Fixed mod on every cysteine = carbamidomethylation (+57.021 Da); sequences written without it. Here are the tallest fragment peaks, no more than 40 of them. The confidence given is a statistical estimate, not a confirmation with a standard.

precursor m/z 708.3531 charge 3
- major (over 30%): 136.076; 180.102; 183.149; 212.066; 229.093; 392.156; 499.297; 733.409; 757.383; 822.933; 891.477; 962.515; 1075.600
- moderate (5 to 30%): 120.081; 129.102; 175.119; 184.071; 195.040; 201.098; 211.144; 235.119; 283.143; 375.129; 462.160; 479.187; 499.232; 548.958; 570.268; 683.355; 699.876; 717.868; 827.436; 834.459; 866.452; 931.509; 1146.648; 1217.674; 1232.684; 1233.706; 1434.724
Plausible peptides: {"NNYSPIGCAALAGTPHPINR": "99%"}
Modified residues: only the fixed ones; Precursor mass error: -0.2 ppm; Bond coverage: 12 of 19; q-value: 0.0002; Order not fixed by the main ion series: P5-I6, G7-C8, P15-H16, P17-N19
Peak identities: 136.076 imm. Y; 175.119 y1; 183.149 PI-CO internal; 201.098 a2; 211.144 PI internal; 212.066 b2-NH3; 229.093 b2; 235.119 PH internal; 375.129 b3-NH3; 392.156 b3; 462.160 b4-NH3; 479.187 b4; 499.232 PIGCA internal; 499.297 y4; 570.268 PIGCAA internal; 717.868 y14++; 733.409 y6; 822.933 y16++; 834.459 y7; 866.452 y17++; 891.477 y8; 962.515 y9; 1075.600 y10; 1217.674 y12; 1434.724 y14

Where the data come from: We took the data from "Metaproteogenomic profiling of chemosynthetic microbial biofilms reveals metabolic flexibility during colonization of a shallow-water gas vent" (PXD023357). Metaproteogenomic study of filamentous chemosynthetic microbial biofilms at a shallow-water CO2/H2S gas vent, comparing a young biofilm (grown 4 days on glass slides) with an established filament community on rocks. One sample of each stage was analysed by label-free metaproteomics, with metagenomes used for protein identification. Sample details: organism: microbial mat metagenome (Epsilon- and Gammaproteobacteria); material: filamentous microbial biofilm; setting: shallow-water marine gas vent, about 3 m depth; extract: total protein, Laemmli buffer and urea, in-gel trypsin digest; method: label-free nanoLC-MS/MS, C18, Q Exactive HF, data-dependent acquisition. For digestion, trypsin was used.